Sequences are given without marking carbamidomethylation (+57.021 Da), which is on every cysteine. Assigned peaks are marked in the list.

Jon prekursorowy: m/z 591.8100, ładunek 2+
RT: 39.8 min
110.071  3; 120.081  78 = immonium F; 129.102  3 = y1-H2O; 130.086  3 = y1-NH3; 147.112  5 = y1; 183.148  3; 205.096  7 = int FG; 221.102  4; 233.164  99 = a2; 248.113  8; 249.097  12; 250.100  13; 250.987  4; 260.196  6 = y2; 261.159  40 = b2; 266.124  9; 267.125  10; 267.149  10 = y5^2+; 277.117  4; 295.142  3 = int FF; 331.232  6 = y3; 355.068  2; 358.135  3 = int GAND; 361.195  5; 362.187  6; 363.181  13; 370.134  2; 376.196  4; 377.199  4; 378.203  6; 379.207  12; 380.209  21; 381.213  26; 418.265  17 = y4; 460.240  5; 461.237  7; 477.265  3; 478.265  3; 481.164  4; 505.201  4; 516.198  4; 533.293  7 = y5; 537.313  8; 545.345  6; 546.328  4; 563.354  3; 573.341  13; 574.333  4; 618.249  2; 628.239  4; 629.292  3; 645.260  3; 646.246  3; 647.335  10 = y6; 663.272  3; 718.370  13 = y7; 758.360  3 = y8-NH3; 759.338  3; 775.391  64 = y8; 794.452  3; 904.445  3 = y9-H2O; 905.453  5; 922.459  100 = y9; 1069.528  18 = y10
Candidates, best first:
1. IFFGANDSALK (confidence 0.99)
Mods: none
Chemical formula: C55H83N13O16
Calculated monoisotopic mass: 1181.6081 Da
Matched intensity: 65%
Backbone bonds with an ion: 10 of 10
Source protein: Isoamyl acetate-hydrolyzing esterase 1 homolog (IAH1, Q2TAA2)
Neutral mass: 1181.605 Da
Order not fixed by the main ion series: none

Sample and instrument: In terms of species, the sample is from Homo sapiens. Fragmentation was carried out by HCD.